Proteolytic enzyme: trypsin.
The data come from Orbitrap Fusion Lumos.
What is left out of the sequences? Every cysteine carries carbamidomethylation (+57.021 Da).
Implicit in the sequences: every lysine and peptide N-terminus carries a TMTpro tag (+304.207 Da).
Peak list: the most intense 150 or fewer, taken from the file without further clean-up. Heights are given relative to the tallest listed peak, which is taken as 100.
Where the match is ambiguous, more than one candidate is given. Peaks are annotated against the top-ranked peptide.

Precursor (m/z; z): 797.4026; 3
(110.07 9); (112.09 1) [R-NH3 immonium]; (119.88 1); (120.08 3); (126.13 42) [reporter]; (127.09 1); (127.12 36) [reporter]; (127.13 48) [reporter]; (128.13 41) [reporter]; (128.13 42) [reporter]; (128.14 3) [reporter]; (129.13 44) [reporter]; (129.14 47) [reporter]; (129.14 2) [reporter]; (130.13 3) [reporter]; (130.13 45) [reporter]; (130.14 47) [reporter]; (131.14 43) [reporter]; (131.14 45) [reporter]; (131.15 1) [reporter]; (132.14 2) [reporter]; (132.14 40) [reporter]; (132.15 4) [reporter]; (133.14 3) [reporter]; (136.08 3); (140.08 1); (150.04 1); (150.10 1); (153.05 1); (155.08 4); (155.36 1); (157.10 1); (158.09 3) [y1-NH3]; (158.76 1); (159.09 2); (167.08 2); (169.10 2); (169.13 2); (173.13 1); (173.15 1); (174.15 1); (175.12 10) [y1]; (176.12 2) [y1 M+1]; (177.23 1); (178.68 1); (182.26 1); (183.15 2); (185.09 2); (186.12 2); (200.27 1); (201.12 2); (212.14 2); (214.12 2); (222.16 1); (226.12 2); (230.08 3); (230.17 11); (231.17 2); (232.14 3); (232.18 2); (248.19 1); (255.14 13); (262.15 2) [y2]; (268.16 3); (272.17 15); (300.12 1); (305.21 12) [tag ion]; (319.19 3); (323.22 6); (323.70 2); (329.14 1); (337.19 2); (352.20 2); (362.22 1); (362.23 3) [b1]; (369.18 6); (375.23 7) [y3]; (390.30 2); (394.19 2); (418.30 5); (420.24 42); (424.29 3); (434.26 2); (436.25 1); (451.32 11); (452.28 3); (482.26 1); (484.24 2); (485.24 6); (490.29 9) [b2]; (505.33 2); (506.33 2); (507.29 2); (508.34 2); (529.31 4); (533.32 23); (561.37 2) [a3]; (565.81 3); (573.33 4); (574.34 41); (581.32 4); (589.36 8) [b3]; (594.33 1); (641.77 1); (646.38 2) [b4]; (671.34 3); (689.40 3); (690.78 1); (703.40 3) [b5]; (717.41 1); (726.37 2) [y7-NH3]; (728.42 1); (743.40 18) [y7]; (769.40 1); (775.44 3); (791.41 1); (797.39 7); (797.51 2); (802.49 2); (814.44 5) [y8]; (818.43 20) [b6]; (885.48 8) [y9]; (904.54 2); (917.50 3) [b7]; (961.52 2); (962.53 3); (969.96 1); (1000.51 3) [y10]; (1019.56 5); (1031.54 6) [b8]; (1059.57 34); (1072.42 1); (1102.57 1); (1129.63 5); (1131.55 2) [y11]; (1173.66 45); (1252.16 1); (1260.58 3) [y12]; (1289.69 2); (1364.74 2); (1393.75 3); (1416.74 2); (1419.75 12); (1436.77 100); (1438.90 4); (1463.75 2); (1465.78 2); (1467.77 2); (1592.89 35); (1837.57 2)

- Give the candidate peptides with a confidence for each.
  GQVGGDVNVEMDAAPGVDLSR
Posterior probability: 99%